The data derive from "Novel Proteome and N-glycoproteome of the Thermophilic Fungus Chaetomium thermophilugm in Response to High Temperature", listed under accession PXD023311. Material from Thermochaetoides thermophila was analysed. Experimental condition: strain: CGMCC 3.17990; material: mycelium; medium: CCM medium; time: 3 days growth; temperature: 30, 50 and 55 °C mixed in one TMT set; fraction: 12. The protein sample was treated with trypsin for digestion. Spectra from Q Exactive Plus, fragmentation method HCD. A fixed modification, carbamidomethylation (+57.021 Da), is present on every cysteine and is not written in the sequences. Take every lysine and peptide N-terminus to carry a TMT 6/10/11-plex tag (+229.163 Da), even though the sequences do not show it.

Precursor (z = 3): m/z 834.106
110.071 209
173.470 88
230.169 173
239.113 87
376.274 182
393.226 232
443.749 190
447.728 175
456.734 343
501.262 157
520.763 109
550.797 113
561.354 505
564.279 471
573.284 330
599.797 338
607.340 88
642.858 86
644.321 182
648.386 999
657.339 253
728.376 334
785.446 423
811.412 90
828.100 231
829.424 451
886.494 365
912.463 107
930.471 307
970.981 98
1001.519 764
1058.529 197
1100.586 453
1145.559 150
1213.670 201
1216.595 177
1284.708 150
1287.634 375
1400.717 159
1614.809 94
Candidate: GPSGEATTQSAALVDTHSGQK
Chance of being right: 99%
Lower-ranked matches: none in contention
Modifications: only the fixed ones
Elemental formula: C99[13C]8H176N28[15N]2O38
Calculated mass: 2499.2971 Da
Matched intensity: 80%
Bond coverage: 15 of 20
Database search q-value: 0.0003
Source protein: ER membrane protein complex subunit 1 (CTHT_0014680, G0S1S9)
Protein positions: 1153-1173
Protein's organism: Chaetomium thermophilum
Neutral mass: 2499.296 Da
Residues the ladder does not order: G1-E5, G19-Q20
Explained peaks: {"376.274": "y1 +K", "561.354": "y3 +GQ", "648.386": "y4 +S", "785.446": "y5 +H", "393.226": "y5^2+", "886.494": "y6 +T", "443.749": "y6^2+", "1001.519": "y7 +D", "501.262": "y7^2+", "1100.586": "y8 +V", "550.797": "y8^2+", "1213.670": "y9 +L", "607.340": "y9^2+", "1284.708": "y10 +A", "642.858": "y10^2+", "657.339": "b5", "728.376": "b6 +A", "829.424": "b7 +T", "930.471": "b8 +T", "1058.529": "b9 +Q", "1145.559": "b10 +S", "1216.595": "b11 +A", "1287.634": "b12 +A", "1400.717": "b13 +L", "1614.809": "b15 +VD", "811.412": "b7-18", "912.463": "b8-18", "828.100": "precursor-18^3+", "239.113": "int(TH)", "110.071": "H immonium", "230.169": "cleaved tag"}